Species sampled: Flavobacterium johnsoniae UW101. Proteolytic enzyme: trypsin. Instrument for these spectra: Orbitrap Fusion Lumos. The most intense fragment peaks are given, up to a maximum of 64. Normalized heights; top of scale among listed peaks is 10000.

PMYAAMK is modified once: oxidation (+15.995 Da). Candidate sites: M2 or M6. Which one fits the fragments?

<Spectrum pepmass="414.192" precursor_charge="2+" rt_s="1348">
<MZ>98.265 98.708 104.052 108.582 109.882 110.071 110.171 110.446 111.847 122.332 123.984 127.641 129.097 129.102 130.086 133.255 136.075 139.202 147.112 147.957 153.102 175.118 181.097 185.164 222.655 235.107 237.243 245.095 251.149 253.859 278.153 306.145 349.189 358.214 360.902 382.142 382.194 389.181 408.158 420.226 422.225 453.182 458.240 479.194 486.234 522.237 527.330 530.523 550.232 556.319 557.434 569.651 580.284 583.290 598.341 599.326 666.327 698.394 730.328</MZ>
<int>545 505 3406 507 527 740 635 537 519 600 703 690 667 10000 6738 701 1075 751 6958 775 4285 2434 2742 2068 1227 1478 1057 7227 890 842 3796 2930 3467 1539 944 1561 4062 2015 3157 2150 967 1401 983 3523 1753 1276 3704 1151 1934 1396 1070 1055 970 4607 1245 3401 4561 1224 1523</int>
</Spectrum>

What is seen for b2+ at 245.095, y2+ at 278.153 and y5+ at 583.290 fits M2 and does not fit M6. The site turns out to be M2: PM[Oxidation]YAAMK.

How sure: 0.99
Assigned peaks: 104.052 [Imm-M], 129.102 [y1-H2O+], 130.086 [y1-NH3+], 136.075 [Imm-Y], 147.112 [y1+], 181.097 [b2-CH4SO+], 245.095 [b2+], 278.153 [y2+], 306.145 [int(YAA)], 349.189 [y3+], 382.142 [int(M[Oxidation]YA)], 382.194 [prec-CH4SO++], 408.158 [b3+], 420.226 [y4+], 453.182 [int(M[Oxidation]YAA)], 479.194 [b4+], 486.234 [b5-CH4SO+], 522.237 [a5+], 550.232 [b5+], 583.290 [y5+], 666.327 [y6-CH4SO+], 730.328 [y6+]